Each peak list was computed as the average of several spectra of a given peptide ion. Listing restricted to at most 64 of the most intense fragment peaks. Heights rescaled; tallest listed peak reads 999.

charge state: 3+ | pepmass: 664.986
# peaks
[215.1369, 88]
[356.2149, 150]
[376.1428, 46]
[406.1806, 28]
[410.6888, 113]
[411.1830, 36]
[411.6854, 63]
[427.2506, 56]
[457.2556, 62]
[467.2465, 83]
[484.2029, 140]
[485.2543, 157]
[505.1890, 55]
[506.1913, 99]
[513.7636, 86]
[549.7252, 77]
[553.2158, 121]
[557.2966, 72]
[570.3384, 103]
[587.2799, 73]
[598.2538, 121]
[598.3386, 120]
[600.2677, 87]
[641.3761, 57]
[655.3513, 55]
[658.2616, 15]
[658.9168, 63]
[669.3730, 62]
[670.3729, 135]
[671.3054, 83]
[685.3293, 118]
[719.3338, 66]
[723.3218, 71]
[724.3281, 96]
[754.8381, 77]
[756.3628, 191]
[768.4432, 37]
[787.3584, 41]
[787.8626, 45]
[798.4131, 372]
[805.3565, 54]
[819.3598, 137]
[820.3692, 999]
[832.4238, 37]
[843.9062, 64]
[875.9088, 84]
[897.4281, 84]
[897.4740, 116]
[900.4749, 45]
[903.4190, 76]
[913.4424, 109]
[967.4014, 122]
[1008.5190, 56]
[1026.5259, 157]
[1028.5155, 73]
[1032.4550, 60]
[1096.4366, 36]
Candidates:
1. LEIELAEVEM(ox)PGLM(ox)AC(cam)R (high, 99%)
Modifications: oxidation on M10, oxidation on M14 and carbamidomethylation on C16
Molecular formula: C83H141N21O29S3
Cleavages seen: 12 of 16
Order taken from the database: L1-E2, G12-L13, A15-R17
Fragment assignments: 406.1806 (y3), 553.2158 (y4), 723.3218 (y6), 820.3692 (y7), 410.6888 (y7 2+), 967.4014 (y8), 484.2029 (y8 2+), 1096.4366 (y9), 598.2538 (y10 2+), 754.8381 (y13 2+), 819.3598 (y14 2+), 875.9088 (y15 2+), 356.2149 (b3), 485.2543 (b4), 598.3386 (b5), 669.3730 (b6), 798.4131 (b7), 897.4740 (b8), 1026.5259 (b9), 756.3628 (y7-CH4SO), 1032.4550 (y9-CH4SO), 787.3584 (y14-CH4SO 2+), 843.9062 (y15-CH4SO 2+), 467.2465 (b4-H2O), 1008.5190 (b9-H2O), 215.1369 (a2), 457.2556 (a4), 570.3384 (a5), 641.3761 (a6), 376.1428 (VEM(ox) internal), 427.2506 (IELA internal), 505.1890 (EVEM(ox) internal), 411.1830 (y7 2+ iso1), 787.8626 (y14-CH4SO 2+ iso1)

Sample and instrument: The sample comes from Zea mays. Fragmentation was carried out by CID.